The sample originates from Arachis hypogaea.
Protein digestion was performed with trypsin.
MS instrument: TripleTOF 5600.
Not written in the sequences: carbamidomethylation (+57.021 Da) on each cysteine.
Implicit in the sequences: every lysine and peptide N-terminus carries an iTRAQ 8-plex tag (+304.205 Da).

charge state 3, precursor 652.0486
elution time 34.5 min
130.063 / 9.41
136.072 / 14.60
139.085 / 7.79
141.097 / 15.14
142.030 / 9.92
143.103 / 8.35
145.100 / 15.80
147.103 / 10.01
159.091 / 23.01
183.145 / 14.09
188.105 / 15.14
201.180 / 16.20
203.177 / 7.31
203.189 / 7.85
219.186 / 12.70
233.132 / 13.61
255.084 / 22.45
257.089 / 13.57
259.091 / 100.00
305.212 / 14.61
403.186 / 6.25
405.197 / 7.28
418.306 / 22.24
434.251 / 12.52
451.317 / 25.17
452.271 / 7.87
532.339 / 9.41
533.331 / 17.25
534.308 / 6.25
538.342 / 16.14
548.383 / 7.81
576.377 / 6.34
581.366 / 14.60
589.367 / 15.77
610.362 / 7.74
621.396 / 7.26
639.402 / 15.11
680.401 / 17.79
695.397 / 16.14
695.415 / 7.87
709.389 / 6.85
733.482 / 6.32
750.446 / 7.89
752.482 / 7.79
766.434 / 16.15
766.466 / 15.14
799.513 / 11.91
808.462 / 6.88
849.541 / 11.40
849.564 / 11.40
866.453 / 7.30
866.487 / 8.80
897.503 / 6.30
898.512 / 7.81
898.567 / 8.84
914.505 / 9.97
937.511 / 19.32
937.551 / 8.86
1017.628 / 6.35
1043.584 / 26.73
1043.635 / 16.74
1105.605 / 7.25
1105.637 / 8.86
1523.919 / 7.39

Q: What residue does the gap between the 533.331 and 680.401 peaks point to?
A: gap=147.070; residue=phenylalanine (F); residue mass=147.068

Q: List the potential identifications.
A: EVFWAPAPLTSK
Confidence in the match: 0.99

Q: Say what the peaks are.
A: imm(W) = 159.09; cleaved tag = 305.21; FWA internal = 405.20; b1 = 434.25; y1 = 451.32; y6-NH3^2 = 452.27; b2 = 533.33; y2 = 538.34; y3-H2O = 621.40; y3 = 639.40; b3 = 680.40; y4 = 752.48; y5 = 849.54; b4 = 866.49; b5 = 937.51; y7 = 1017.63; b7 = 1105.61

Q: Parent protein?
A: Uncharacterized protein (Ahy_A01g000346, A0A445EJY0), residues 63 to 74.

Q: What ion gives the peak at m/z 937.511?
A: The identity of the m/z 937.511 peak is b5: the first 5 residues (EVFWA), charge 1+.

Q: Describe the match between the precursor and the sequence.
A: Error in ppm: +2.8 (calculated m/z 652.0468).